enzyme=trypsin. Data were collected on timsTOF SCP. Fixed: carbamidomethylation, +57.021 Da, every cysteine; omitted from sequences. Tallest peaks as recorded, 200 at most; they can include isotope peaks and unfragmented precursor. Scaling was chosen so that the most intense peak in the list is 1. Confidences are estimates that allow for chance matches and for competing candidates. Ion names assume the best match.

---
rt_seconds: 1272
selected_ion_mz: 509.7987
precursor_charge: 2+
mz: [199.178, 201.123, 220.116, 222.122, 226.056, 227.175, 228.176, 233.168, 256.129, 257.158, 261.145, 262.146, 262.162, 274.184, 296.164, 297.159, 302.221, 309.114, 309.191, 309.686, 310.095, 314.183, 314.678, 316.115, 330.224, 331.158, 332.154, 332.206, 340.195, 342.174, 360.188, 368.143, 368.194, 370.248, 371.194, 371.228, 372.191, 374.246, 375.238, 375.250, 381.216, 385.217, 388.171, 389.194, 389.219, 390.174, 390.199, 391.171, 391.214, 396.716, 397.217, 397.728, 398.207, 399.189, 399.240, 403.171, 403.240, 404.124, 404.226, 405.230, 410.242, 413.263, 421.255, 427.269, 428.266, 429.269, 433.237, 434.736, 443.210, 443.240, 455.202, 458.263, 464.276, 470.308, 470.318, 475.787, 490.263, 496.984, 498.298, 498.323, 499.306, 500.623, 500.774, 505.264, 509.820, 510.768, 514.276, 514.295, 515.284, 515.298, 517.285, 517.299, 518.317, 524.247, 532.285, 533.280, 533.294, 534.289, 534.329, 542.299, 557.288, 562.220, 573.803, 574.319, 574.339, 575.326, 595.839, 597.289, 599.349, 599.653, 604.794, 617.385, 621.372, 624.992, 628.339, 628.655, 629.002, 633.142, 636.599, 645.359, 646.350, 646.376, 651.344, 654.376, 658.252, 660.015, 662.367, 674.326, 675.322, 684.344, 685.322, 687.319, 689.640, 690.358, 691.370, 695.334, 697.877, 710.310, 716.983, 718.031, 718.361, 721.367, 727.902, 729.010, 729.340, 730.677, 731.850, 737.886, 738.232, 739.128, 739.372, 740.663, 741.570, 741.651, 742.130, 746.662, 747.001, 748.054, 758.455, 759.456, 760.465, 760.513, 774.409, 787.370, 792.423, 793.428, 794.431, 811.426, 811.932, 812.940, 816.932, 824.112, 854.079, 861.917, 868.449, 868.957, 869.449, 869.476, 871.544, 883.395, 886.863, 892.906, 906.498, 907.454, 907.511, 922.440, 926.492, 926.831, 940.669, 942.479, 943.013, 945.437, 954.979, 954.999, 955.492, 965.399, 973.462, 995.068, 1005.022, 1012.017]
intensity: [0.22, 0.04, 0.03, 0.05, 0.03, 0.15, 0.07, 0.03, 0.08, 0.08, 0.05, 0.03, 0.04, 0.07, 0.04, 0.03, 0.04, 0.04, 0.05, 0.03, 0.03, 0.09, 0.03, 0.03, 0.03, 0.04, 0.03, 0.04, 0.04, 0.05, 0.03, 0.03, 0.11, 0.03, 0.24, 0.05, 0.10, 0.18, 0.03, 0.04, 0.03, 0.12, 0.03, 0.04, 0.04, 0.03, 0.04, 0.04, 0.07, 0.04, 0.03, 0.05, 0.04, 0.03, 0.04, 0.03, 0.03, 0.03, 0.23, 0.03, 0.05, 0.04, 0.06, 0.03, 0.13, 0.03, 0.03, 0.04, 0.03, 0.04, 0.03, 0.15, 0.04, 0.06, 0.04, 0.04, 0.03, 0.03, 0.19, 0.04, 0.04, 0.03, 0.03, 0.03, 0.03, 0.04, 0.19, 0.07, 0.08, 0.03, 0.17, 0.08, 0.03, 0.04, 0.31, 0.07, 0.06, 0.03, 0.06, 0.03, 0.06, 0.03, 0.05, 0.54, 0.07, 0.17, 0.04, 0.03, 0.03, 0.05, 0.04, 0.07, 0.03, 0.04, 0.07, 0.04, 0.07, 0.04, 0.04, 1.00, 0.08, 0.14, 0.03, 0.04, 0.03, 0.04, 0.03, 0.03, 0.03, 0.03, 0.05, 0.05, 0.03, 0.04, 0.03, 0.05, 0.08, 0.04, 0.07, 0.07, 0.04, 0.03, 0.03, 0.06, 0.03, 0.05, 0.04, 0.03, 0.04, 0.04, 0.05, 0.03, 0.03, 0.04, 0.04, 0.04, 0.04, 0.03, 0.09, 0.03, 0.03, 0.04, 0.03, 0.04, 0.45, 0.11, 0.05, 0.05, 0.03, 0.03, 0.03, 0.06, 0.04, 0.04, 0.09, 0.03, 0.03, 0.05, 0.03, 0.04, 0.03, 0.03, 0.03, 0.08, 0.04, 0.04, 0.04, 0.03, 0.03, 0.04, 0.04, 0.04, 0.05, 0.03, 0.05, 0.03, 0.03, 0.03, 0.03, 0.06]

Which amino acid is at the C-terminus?
Glutamate (E).

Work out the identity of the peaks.
261.145 [y2 +LE], 517.299 [y4 +KQ], 574.319 [y5 +G], 645.359 [y6 +A], 792.423 [y7 +F], 396.716 [y7^2], 227.175 [b2 +LI], 374.246 [b3 +F], 758.455 [b7], 871.544 [b8 +L], 371.194 [y3-18], 557.288 [y5-17], 628.339 [y6-17], 314.183 [y6-18^2], 774.409 [y7-18], 427.269 [b4-18], 199.178 [a2], 370.248 [internal-KQL], 385.217 [internal-AGKQ], 389.219 [internal-IFAG], 375.250 [b3+i], 397.217 [y7^2+i], 575.326 [y5+i], 759.456 [b7+i], 760.465 [b7+2i], 793.428 [y7+i], 794.431 [y7+2i]

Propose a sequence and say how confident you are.
LIFAGKQLE - firm, 98%

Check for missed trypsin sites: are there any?
The count is 1, after K6.

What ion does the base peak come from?
The peak at m/z 645.359 comes from y6, that is, the last 6 residues (AGKQLE), charge 1+.